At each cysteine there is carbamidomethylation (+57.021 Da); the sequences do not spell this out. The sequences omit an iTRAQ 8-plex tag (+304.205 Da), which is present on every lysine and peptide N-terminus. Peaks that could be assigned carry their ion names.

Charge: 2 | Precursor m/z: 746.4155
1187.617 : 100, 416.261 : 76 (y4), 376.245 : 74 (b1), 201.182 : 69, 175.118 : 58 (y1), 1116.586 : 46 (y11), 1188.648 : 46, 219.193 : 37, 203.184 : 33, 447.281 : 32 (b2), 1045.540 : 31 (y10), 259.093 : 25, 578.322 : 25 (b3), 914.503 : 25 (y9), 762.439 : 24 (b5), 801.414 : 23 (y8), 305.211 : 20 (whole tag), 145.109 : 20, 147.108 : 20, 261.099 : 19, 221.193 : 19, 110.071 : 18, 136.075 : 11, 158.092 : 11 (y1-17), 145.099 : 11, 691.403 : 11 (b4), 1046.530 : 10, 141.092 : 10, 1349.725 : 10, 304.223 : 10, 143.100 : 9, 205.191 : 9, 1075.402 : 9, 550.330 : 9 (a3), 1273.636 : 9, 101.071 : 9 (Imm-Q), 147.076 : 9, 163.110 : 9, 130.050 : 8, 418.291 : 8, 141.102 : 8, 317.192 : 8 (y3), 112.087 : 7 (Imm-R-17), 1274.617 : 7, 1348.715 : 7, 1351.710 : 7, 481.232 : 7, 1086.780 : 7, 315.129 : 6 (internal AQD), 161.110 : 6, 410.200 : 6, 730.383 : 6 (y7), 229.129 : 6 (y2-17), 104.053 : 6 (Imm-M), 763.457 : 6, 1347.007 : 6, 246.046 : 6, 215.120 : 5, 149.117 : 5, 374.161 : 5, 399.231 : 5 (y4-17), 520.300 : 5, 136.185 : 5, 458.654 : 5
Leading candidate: AAMLAAQDVAAR
Probability correct: 99%
Mods: only the fixed ones | Formula: C56[13C]7H110N19[15N]O19S | Theoretical neutral mass: 1490.8182 Da | Explained intensity: 45% | Bonds covered: 8 of 11 | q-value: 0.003 | Specificity: one end was not made by the enzyme

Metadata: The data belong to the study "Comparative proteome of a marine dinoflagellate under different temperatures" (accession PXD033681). Derived from Prorocentrum donghaiense. Experimental condition: material: cells; medium: K medium in filtered seawater (30 psu); itraq mix: 19, 22, 25 and 28 °C, two biological replicates each. The enzyme used for digestion was trypsin. Measured on Q Exactive (HCD).